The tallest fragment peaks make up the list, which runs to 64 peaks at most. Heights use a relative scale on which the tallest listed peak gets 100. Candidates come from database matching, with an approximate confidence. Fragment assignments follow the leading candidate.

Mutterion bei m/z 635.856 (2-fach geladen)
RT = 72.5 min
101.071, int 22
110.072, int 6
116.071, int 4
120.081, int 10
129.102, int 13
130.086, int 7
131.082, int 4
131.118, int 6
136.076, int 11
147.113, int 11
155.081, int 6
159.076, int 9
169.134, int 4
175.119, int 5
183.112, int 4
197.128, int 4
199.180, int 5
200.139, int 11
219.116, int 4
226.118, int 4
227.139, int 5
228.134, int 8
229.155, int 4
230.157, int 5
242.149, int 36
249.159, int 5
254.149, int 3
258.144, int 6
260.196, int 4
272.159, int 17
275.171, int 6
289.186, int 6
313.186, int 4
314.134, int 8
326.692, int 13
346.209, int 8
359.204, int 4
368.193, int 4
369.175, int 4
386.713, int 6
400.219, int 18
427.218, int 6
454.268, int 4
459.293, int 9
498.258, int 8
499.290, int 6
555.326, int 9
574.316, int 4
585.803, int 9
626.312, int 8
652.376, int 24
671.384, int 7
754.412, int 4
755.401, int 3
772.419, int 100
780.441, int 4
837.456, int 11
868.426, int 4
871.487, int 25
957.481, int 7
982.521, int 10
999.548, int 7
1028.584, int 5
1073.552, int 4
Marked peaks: 147.11: y1 | 275.17: y2 | 346.21: y3 | 459.29: y4 | 574.32: y5 | 772.42: y7 | 386.71: y7^2 | 871.49: y8 | 999.55: y9 | 159.08: b2 | 272.16: b3 | 400.22: b4 | 499.29: b5 | 129.10: y1-H2O | 130.09: y1-NH3 | 258.14: y2-NH3 | 754.41: y7-H2O | 982.52: y9-NH3 | 254.15: b3-H2O | 131.08: a2 | 169.13: int(VP-CO) | 197.13: int(VP) | 200.14: int(QV-CO) | 228.13: int(QV) | 242.15: int(IQ) | 313.19: int(AIQ) | 314.13: int(PTD) | 427.22: int(PTDL) | 498.26: int(PTDLA) | 626.31: int(PTDLAQ) | 101.07: imm. Q
Hits:
1. SAIQVPTDLAQK (confidence 99%)
Modified residues: none
Elemental formula: C55H95N15O19
From protein: Ras-related protein Rab-33B (Rab33b, O35963)
Protein's organism: Mus musculus
Residues the ladder does not order: S1-A2, P6-T7

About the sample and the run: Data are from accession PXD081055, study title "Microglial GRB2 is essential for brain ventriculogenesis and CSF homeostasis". Organism of origin: Mus musculus. Recorded for this sample: material: whole brain; genotype: wild type (Grb2 fl/fl control). Digestion: trypsin. The instrument was Q Exactive Plus, and the fragmentation method was HCD.